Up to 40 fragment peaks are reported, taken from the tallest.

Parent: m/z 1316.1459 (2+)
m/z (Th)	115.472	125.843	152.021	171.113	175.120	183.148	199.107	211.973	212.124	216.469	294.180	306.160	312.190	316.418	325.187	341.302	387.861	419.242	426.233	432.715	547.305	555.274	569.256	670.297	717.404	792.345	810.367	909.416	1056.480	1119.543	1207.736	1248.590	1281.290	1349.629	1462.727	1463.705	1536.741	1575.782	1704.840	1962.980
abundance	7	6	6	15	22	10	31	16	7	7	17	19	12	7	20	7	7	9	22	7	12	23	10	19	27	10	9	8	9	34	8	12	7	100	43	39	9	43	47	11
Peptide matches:
1. TPINEDGTVEIITEGSEEGLQIMR [confident]
Calculated monoisotopic mass: 2630.2745 Da | Mass error: +1.0 ppm | Measured neutral mass: 2630.277 Da | Residues whose order the peaks leave open: T1-P2, G7-V9, G15-E18, G19-L20
Fragment ions: 171.113 = a2 | 175.120 = y1 | 199.107 = b2 | 294.180 = b3-H2O | 306.160 = y2 | 312.190 = b3 | 325.187 = int(PIN) | 419.242 = y3 | 426.233 = b4 | 547.305 = y4 | 555.274 = b5 | 569.256 = int(PINED) | 670.297 = b6 | 717.404 = y6 | 810.367 = b8-H2O | 1056.480 = b10 | 1119.543 = y10 | 1248.590 = y11 | 1349.629 = y12 | 1462.727 = y13 | 1704.840 = y15

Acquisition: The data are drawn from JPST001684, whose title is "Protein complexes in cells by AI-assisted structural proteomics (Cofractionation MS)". The specimen is from Bacillus subtilis subsp. subtilis str. 168. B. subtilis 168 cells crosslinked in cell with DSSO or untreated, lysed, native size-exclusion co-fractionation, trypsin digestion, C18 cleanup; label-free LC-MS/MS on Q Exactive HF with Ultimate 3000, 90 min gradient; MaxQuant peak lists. Conditions of this sample: strain: 168. Protease: trypsin.